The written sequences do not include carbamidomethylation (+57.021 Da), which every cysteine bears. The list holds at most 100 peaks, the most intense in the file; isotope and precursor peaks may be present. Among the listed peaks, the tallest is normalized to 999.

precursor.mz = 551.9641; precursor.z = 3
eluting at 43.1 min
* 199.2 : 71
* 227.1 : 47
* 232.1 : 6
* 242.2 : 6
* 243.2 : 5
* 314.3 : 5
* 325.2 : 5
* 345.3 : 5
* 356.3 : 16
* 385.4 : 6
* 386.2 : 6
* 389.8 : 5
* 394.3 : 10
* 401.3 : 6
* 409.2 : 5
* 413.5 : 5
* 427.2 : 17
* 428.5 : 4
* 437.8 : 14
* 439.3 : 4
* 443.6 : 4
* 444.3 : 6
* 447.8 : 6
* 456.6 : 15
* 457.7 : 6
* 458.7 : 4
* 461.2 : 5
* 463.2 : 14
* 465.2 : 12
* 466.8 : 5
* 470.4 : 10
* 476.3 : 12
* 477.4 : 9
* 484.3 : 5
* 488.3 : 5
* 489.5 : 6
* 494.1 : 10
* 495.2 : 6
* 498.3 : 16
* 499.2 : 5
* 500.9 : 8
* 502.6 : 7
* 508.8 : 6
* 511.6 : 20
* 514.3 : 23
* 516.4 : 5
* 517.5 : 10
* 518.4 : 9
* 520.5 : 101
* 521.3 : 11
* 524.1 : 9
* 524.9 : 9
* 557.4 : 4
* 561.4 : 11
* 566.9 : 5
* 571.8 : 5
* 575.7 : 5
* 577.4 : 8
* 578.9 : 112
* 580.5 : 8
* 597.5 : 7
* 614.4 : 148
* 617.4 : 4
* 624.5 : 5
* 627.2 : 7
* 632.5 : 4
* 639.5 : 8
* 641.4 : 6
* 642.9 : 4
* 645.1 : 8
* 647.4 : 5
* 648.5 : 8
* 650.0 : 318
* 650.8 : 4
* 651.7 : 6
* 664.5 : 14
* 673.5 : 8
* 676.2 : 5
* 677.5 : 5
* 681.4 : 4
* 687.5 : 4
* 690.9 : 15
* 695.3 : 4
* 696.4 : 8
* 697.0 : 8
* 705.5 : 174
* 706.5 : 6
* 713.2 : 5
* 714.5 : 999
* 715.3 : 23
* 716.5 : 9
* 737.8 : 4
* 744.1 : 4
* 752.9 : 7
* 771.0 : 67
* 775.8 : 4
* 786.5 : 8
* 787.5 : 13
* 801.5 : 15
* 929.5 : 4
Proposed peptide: LLEAAVQQHSTMIGR
Confidence: very strong, 99%
Mods: none; Formula: C70H120N22O22S; Share of listed intensity explained: 75%; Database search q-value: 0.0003; Observed mass: 1652.870 Da; Order not fixed by the main ion series: V6-R15
Matched peaks:
  199.2 a2
  227.1 b2
  514.3 y14^3+
  520.5 y9-H2O^2+
  578.9 y10^2+
  614.4 y11^2+
  650.0 y12^2+
  705.5 y13-H2O^2+
  714.5 y13^2+
  771.0 y14^2+

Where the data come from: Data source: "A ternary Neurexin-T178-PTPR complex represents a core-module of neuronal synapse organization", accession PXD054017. Species in the dataset: Mus musculus and Rattus norvegicus. Experimental condition: material: brain membrane fraction; treatment: affinity purification with anti-NRX1-3; method: Orbitrap Elite, CID top10. The proteins had been digested by trypsin. Precursor fragmentation: CID. Fragment masses are of low resolution, good to about 0.5 m/z.